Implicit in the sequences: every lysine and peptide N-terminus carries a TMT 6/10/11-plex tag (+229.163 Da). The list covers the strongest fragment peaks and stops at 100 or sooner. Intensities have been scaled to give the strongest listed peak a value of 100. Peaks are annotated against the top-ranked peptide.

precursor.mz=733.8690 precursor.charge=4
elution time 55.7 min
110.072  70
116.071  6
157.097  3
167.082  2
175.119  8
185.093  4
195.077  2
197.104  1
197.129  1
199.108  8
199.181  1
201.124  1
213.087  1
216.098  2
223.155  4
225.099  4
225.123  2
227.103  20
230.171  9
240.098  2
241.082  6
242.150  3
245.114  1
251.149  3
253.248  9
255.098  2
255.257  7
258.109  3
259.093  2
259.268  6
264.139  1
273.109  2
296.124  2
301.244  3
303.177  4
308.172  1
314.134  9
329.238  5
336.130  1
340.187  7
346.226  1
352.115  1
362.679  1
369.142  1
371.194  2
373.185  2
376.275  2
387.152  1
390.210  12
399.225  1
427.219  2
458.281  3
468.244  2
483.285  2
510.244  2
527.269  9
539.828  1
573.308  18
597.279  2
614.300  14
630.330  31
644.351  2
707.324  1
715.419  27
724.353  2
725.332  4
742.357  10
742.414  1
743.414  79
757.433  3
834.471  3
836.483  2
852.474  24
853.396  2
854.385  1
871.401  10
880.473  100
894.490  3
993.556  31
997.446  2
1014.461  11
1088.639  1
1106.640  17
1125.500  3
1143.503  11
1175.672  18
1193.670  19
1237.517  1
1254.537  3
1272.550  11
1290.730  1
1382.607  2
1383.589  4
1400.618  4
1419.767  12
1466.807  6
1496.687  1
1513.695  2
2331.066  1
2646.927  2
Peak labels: {"imm H": 110.072, "SP-CO internal": 157.097, "SP-H2O internal": 167.082, "y1": 175.119, "SP internal": 185.093, "SH-CO internal": 197.104, "PE-CO internal": 199.108, "IS internal": 201.124, "QS internal": 216.098, "LH-CO internal": 223.155, "SH internal": 225.099, "PE internal": 227.103, "tag ion": 230.171, "QE-H2O internal": 240.098, "EE-H2O internal": 241.082, "LQ internal": 242.150, "EE[Methyl]-CO internal": 245.114, "LH internal": 251.149, "EE[Methyl]-H2O internal": 255.098, "QE internal": 258.109, "EE internal": 259.093, "y4++": 264.139, "EE[Methyl] internal": 273.109, "SPE-H2O internal": 296.124, "a1": 301.244, "y2": 303.177, "GLH internal": 308.172, "SPE internal": 314.134, "b1": 329.238, "PEL internal": 340.187, "y6-H2O++": 362.679, "QEE-H2O internal": 369.142, "ELQ internal": 371.194, "y3-NH3": 373.185, "QEE internal": 387.152, "y3": 390.210, "ISPE internal": 427.219, "b2": 458.281, "PELQ internal": 468.244, "y4-NH3": 510.244, "y4": 527.269, "b3": 573.308, "y5-NH3": 597.279, "y5": 614.300, "b4": 630.330, "a5": 715.419, "y6-H2O": 724.353, "y6-NH3": 725.332, "y6": 742.357, "b5": 743.414, "a6": 852.474, "y7-H2O": 853.396, "y7": 871.401, "b6": 880.473, "b7": 993.556, "y8": 1014.461, "b8-H2O": 1088.639, "b8": 1106.640, "y9-H2O": 1125.500, "y9": 1143.503, "b9-H2O": 1175.672, "b9": 1193.670, "y10-H2O": 1254.537, "y10": 1272.550, "b10": 1290.730, "y11-NH3": 1383.589, "b11": 1419.767, "y12": 1513.695}
Plausible peptides: {"VEDGLHIISPELQEEE[Methyl]EQSHSQR": 0.90}
Precursor mass error: +1.9 ppm
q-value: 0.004
Neutral mass: 2931.447 Da
Order not fixed by the main ion series: L12-Q13

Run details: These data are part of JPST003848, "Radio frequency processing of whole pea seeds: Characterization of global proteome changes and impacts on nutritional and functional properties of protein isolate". The sample was obtained from Lathyrus oleraceus subsp. oleraceus. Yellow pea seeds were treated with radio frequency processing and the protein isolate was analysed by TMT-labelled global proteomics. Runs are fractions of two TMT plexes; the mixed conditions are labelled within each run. Conditions of this sample: material: seed protein isolate. Digest: trypsin. Mass spectrometer used: Q Exactive.